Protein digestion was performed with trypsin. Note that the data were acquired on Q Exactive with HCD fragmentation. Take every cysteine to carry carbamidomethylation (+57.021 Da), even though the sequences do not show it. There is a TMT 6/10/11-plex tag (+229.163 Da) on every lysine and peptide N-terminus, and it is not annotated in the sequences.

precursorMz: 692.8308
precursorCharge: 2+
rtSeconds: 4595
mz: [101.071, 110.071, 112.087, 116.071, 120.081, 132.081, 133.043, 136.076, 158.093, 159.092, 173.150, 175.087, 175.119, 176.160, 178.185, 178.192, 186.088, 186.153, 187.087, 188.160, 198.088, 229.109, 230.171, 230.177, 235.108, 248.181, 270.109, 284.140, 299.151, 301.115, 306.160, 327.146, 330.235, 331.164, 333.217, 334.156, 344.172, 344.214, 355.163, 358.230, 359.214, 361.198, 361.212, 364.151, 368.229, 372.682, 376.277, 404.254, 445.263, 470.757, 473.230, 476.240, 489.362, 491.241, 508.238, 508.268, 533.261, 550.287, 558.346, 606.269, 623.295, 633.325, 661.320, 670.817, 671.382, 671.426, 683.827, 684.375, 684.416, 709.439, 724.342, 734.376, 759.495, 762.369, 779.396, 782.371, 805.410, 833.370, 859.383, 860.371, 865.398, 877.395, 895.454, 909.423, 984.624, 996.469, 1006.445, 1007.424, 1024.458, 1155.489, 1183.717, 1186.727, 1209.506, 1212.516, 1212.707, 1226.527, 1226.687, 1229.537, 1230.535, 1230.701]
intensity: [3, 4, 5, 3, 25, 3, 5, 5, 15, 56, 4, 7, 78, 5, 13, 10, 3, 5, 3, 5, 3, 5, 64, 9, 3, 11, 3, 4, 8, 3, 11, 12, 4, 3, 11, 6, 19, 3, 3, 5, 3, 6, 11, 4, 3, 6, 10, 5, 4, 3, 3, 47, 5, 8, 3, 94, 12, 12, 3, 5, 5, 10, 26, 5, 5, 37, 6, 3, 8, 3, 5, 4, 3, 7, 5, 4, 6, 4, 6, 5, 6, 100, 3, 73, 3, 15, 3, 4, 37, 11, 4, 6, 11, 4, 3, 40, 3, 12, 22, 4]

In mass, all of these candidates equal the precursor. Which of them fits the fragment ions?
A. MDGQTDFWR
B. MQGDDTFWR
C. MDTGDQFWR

MDGQTDFWR, choice A.

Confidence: secure, 99%
Fragment annotation:
101.071,immonium Q
112.087,immonium R-NH3
120.081,immonium F
158.093,y1-NH3
159.092,immonium W
175.119,y1
186.088,internal GQ
230.171,tag ion
301.115,internal DGQ
306.160,internal FW-CO
333.217,a1
334.156,internal FW
344.172,y2-NH3
361.198,y2
361.212,b1
364.151,internal TDF
476.240,b2
491.241,y3-NH3
508.268,y3
533.261,b3
606.269,y4-NH3
623.295,y4
633.325,a4
661.320,b4
683.827,parent-H2O++
724.342,y5
734.376,a5
762.369,b5
859.383,b6-H2O
860.371,b6-NH3
877.395,b6
909.423,y7
996.469,a7
1006.445,b7-H2O
1024.458,b7